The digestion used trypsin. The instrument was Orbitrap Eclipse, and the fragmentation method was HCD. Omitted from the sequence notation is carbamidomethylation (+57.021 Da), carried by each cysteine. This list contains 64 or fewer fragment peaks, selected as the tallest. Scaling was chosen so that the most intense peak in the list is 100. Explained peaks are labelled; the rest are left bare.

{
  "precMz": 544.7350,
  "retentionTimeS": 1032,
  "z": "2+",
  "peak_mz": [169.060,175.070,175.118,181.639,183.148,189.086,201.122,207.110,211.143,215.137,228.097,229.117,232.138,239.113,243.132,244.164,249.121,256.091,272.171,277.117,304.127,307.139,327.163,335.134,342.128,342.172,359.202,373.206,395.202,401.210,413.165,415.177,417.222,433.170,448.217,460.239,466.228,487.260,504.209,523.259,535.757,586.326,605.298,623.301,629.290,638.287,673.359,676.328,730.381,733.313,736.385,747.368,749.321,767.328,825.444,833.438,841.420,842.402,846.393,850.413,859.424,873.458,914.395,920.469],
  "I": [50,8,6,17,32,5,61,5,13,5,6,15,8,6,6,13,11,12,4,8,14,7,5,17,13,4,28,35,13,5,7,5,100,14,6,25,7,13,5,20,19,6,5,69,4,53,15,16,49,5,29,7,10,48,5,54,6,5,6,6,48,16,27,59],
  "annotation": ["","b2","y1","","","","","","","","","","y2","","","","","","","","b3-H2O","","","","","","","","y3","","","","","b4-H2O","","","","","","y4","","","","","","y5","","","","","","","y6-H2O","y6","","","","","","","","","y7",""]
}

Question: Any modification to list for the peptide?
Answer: No, nothing to report.

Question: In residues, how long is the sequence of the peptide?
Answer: The peptide is 9 residues long.

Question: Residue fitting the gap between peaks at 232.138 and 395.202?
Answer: The interval measures 163.064 and matches tyrosine (Y), residue mass 163.063.

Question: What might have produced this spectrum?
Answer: SSFEDQYGR
Estimated confidence: 99%
Also possible: n/a